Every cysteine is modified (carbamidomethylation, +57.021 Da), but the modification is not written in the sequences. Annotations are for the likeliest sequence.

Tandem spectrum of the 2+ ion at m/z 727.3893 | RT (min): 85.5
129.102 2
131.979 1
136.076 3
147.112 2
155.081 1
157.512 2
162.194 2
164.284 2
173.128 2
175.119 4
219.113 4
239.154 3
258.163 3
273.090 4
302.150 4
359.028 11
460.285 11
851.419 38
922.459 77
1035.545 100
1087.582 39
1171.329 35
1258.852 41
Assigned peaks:
y1+ +R	175.119
y4+ +AIT	460.285
y7+ +EFD	851.419
y8+ +A	922.459
y9+ +L	1035.545
b2+ +FA	219.113
b3-H2O+	302.150
Interpretation: FATVLAEFDAITR (confidence 99%)
Calculated mass: 1452.7613 Da; Explained intensity: 61%; Bond coverage: 6 of 12; Protein: Uncharacterized protein (CHLRE_02g099150v5, A8I1Y7); Residues: 252-264; Species: Chlamydomonas reinhardtii; Neutral mass: 1452.764 Da

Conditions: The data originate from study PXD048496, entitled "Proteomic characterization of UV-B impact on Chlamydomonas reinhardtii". In terms of species, the sample is from Chlamydomonas reinhardtii. The digesting enzyme was trypsin. The data come from Q Exactive HF.